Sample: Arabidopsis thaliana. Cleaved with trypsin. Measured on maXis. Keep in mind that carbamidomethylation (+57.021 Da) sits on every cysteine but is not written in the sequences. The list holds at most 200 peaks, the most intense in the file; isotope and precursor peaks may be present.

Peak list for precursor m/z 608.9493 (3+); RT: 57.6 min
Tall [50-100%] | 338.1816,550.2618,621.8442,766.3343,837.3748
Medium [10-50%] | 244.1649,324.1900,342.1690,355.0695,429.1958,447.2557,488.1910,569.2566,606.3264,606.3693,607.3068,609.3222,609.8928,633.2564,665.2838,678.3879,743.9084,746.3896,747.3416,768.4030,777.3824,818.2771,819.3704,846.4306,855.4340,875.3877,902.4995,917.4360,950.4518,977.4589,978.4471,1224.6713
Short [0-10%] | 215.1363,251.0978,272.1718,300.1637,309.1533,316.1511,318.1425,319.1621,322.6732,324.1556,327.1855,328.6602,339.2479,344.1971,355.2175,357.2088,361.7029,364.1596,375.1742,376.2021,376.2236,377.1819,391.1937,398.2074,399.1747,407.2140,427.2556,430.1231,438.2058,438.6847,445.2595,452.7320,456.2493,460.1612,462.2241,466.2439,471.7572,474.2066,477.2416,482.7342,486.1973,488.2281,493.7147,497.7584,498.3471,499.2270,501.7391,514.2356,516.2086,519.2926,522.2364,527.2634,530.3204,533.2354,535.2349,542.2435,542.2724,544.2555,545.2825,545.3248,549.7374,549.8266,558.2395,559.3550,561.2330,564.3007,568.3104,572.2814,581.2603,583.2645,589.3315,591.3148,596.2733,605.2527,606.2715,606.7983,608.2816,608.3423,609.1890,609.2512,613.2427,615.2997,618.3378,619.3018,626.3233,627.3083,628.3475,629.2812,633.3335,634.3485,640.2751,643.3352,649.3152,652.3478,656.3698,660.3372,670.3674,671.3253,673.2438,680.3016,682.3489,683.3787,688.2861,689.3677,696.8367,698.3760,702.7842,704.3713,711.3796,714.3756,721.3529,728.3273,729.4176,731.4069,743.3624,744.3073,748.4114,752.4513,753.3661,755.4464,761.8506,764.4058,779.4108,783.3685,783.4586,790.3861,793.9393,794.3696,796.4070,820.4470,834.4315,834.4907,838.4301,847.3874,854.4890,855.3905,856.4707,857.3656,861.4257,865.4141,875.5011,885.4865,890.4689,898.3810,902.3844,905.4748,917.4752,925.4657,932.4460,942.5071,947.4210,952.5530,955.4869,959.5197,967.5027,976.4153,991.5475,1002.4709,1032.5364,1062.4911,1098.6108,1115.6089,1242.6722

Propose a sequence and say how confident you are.
#1 GM(+15.99)IEDALEIATDPDYR, firm, 99%

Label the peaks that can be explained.
338.18 y2, 550.26 y4, 665.28 y5, 766.33 y6, 837.37 y7, 950.45 y8, 318.14 b3, 633.26 b6, 875.39 b8, 533.24 y4-NH3, 819.37 y7-H2O, 932.45 y8-H2O, 1062.49 y9-NH3, 569.26 b6-CH4SO, 728.33 b7-H2O, 857.37 b8-H2O, 847.39 a8, 427.26 int ALEI, 429.20 int IEDA

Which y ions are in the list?
y2, y4, y5, y6, y7 and y8.